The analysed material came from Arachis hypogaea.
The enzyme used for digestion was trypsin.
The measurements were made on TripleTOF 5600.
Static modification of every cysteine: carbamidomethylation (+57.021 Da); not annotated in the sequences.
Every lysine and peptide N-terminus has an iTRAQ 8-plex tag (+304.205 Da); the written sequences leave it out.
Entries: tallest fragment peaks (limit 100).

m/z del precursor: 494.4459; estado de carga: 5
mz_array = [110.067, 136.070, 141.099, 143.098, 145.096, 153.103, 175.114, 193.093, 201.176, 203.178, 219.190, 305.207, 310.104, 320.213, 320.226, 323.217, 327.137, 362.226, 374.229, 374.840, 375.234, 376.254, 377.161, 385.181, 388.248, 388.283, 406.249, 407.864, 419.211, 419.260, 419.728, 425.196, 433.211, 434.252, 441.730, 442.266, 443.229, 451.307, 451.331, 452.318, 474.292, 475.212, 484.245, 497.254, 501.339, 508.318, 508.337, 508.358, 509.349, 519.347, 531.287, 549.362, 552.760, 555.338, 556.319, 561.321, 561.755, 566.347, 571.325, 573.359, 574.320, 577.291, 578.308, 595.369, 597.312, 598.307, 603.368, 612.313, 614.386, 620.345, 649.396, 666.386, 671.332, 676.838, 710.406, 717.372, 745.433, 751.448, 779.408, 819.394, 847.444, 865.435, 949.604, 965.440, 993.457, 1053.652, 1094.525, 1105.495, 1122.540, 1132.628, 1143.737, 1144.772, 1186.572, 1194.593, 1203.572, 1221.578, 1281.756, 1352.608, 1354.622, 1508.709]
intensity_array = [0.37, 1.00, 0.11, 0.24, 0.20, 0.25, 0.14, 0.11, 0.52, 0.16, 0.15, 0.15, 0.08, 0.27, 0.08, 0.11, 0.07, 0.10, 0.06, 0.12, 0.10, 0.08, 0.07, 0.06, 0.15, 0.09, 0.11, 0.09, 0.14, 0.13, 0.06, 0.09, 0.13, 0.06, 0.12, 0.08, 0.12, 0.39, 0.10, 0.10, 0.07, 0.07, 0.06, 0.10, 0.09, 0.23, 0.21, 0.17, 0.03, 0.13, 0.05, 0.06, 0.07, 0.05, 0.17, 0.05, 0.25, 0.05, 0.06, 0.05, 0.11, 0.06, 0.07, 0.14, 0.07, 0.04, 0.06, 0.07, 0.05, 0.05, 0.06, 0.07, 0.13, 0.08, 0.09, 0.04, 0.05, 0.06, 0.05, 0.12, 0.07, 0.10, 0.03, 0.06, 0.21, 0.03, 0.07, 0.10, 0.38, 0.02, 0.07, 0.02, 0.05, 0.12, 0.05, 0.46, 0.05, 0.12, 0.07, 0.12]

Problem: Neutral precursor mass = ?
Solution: 2467.193 Da; that is (m/z − 1.00728) times 5.

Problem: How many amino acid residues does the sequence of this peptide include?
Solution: Length: 17 residues.

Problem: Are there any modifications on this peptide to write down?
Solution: Yes, the peptide carries deamidation on N3.

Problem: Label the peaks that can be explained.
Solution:
1221.58	b8
451.31	y1
1122.54	b7
561.76	b7^2+
993.46	b6
508.34	y2
556.32	b2
595.37	y3
419.26	b1
433.21	b5^2+
671.33	b3
1508.71	b11
374.84	b7^3+
1352.61	b9
865.44	b5
1105.50	b7-NH3
407.86	b8^3+
710.41	y4
1094.53	a7
552.76	b7-H2O^2+
1203.57	b8-H2O
779.41	y5-H2O

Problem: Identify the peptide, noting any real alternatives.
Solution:
* NHN(deam)GHQEVMVGYSDSGK: confident, 98%

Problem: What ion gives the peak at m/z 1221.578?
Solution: The ion b8 accounts for m/z 1221.578: the first 8 residues (NHNGHQEV), charge 1+.

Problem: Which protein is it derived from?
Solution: phosphoenolpyruvate carboxylase (Ahy_A09g041379, A0A445BCL2), residues 747 to 763; the same sequence is also encoded elsewhere (other genes: 5).

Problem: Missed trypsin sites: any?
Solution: Missed sites: 0.

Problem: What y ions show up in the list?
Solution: y1, y2, y3 and y4.